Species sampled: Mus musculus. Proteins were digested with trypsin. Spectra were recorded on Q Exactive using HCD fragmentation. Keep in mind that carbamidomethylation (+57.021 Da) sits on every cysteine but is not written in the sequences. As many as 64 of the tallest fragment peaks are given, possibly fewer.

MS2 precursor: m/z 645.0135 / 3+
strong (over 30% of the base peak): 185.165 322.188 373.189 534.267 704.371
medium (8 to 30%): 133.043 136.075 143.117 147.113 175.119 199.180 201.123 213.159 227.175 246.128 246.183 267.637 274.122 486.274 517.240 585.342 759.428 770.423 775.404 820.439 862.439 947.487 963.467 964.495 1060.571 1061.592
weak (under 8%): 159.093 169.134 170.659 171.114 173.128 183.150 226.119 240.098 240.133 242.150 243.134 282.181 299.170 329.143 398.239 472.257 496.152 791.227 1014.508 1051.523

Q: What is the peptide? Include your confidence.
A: VICLVGAGISTSAGIPDFR
Reliability: very high
Also possible: none close

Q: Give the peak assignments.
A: {"y1": 175.119, "y2": 322.188, "y4": 534.267, "y4++": 267.637, "y6": 704.371, "y7": 775.404, "y8": 862.439, "b2": 213.159, "b3": 373.189, "b4": 486.274, "b5": 585.342, "b8": 770.423, "y4-NH3": 517.240, "a2": 185.165, "internal GI-CO": 143.117, "internal GI": 171.114, "internal IS-CO": 173.128, "internal IS": 201.123, "internal AGI": 242.150, "internal IC-CO": 246.128, "internal IC": 274.122, "internal GAGI": 299.170, "Imm-C(cam)": 133.043}

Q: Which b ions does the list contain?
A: b2, b3, b4, b5 and b8.

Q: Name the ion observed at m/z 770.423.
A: The ion at m/z 770.423 is b8, corresponding to the first 8 residues (VICLVGAG), charge 1+.

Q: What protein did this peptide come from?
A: NAD-dependent protein deacetylase sirtuin-2 (Sirt2, Q8VDQ8), residues 79 to 97.